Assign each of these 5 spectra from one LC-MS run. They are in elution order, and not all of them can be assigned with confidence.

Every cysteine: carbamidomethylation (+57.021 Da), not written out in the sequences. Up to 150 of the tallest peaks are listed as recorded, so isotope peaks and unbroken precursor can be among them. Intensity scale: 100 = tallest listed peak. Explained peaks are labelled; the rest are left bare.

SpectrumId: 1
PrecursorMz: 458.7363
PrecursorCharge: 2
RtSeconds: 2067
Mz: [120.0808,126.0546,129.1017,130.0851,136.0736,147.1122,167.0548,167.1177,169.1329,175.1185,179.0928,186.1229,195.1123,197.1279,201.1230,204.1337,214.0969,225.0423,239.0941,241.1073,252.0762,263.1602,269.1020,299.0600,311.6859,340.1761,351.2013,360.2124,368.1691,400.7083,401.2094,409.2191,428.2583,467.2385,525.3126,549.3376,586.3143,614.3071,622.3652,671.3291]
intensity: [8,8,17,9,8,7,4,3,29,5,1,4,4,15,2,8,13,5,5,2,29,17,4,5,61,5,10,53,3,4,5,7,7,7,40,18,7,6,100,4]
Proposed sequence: no reliable match

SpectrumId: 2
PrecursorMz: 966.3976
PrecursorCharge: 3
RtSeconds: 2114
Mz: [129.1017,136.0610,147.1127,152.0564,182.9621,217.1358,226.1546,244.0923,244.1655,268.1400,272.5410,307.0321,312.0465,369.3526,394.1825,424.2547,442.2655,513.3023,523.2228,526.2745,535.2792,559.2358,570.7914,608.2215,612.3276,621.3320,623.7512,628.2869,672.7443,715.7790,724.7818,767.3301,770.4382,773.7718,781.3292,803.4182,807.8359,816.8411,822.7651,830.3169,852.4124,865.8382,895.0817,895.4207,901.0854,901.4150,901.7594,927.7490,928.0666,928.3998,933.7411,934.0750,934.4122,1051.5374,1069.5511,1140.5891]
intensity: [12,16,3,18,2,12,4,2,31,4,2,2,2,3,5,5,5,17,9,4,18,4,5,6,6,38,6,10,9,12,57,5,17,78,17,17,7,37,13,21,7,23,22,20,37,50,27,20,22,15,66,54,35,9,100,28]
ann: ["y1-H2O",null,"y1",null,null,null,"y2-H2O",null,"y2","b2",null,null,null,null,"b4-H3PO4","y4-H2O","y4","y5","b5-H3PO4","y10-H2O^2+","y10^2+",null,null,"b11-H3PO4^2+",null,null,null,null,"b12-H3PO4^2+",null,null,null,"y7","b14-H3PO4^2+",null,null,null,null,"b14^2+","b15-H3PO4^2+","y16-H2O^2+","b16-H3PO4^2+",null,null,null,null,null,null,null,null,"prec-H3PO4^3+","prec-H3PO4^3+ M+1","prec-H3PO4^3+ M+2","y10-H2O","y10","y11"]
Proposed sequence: [Gln->pyro-Glu]-QRGS[Phospho]ETGS[Phospho]ETHESDLAPSDKEAPTPK (30%) or [Gln->pyro-Glu]-QRGS[Phospho]ETGSET[Phospho]HESDLAPSDKEAPTPK (25%) or [Gln->pyro-Glu]-QRGS[Phospho]ET[Phospho]GSETHESDLAPSDKEAPTPK (20%) or [Gln->pyro-Glu]-QRGSETGS[Phospho]ET[Phospho]HESDLAPSDKEAPTPK (5%) or anything else (20%)

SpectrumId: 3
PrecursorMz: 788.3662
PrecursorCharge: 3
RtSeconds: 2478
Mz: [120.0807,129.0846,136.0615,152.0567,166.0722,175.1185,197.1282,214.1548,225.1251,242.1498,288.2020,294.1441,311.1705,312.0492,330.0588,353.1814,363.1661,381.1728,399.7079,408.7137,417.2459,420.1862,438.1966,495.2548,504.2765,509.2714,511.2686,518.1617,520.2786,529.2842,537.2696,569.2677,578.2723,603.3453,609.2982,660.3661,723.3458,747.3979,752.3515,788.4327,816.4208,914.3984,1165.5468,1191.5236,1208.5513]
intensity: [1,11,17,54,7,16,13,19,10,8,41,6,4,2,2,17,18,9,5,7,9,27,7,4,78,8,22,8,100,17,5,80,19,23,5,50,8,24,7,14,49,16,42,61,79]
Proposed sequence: unknown

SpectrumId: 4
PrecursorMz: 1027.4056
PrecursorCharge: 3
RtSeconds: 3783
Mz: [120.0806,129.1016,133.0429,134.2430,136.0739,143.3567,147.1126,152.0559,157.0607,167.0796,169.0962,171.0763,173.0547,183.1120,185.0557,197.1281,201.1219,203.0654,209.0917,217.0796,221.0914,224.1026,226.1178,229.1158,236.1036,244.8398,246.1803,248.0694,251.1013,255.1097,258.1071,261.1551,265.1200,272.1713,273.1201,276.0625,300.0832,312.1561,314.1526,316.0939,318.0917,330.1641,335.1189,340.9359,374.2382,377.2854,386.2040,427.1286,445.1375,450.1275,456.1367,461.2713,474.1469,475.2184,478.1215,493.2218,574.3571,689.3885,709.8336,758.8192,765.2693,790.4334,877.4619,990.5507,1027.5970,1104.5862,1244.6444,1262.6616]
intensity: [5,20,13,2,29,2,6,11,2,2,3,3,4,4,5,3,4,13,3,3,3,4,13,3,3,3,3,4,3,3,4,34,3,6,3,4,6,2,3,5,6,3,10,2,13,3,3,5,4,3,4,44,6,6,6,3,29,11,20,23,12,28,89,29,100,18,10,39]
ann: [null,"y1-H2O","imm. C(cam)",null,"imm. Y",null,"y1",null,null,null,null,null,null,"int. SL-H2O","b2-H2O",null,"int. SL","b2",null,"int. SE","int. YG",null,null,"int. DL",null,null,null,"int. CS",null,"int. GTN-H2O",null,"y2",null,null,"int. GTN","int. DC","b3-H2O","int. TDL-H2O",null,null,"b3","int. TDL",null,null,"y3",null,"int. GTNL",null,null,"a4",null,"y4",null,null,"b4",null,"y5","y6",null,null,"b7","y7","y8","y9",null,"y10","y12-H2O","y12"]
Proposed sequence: DSDCSSLCTSES[Phospho]MDYGTNLSTDLSLNK (40%) or DSDCSSLCTS[Phospho]ESMDYGTNLSTDLSLNK (30%) or DSDCSSLCT[Phospho]SESMDYGTNLSTDLSLNK (15%) or DSDCSS[Phospho]LCTSESMDYGTNLSTDLSLNK (5%)

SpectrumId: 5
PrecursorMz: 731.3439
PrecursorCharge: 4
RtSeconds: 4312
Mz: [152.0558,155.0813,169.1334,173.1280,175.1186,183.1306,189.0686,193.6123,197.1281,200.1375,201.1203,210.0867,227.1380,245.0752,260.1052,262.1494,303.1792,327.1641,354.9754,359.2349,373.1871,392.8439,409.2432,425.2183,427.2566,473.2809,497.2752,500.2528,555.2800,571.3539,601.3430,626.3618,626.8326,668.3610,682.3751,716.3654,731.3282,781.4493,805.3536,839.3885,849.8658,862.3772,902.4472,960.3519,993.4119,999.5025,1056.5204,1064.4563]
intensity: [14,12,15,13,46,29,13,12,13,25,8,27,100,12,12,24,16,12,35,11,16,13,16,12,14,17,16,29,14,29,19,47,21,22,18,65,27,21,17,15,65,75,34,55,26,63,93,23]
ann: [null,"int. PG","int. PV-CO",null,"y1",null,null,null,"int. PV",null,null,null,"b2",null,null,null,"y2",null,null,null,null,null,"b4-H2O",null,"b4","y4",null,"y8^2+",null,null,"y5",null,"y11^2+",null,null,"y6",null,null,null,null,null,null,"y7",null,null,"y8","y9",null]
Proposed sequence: [Acetyl]-ALVTVSRS[Phospho]PPGSGAST[Phospho]PVGPWDQAVQR (25%) or [Acetyl]-ALVTVS[Phospho]RS[Phospho]PPGSGASTPVGPWDQAVQR (15%) or [Acetyl]-ALVTVSRS[Phospho]PPGS[Phospho]GASTPVGPWDQAVQR (15%) or [Acetyl]-ALVTVSRS[Phospho]PPGSGAS[Phospho]TPVGPWDQAVQR (15%) or anything else (30%)

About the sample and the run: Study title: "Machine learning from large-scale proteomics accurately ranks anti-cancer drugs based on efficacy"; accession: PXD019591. Biological source: Homo sapiens. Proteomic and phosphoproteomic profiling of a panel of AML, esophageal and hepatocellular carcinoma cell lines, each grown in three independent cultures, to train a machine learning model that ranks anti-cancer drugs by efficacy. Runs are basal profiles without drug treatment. Sample conditions: material: cancer cell line. Digestion protease: trypsin. For these measurements the instrument was Q Exactive Plus.